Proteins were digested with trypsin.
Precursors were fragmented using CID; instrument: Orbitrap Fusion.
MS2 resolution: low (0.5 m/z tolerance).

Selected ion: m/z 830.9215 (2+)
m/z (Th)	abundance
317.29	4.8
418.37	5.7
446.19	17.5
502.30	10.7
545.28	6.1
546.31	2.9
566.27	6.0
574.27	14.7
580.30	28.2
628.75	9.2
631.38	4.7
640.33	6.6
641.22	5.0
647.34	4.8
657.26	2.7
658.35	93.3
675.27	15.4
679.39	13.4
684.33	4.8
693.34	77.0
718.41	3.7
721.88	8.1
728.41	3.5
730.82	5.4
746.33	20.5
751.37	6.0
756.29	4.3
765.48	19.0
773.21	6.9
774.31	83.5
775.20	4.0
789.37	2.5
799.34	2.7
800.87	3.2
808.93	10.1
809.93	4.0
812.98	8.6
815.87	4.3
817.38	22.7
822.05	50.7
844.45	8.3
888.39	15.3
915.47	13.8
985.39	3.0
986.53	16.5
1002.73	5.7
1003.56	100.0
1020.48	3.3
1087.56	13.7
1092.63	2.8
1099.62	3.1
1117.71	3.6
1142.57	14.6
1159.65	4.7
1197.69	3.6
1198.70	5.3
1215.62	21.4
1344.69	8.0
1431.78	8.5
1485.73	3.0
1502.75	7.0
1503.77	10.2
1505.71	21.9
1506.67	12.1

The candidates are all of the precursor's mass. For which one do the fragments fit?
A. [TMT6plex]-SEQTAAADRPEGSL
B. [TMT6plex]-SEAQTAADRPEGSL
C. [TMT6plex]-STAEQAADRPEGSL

A fits best.

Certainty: 99%
Peak assignments:
b8 1003.56
y6 658.35
b11++ 693.34
precursor-H2O++ 822.05
b9++ 580.30
b6 817.38
y12 1215.62
b5 746.33
b13++ 765.48
b2 446.19
y10 986.53
b4 675.27
b7 888.39
b3 574.27
b9-NH3 1142.57
y9 915.47
y11 1087.56
y5 502.30
b10++ 628.75
y8 844.45
b12++ 721.88
y13 1344.69
y6-H2O 640.33
a2 418.37
a4 647.34
b1 317.29
b9 1159.65
a5 718.41
y12-H2O 1197.69
b5-H2O 728.41
b8-H2O 985.39
b4-H2O 657.26
b6-H2O 799.34
a6 789.37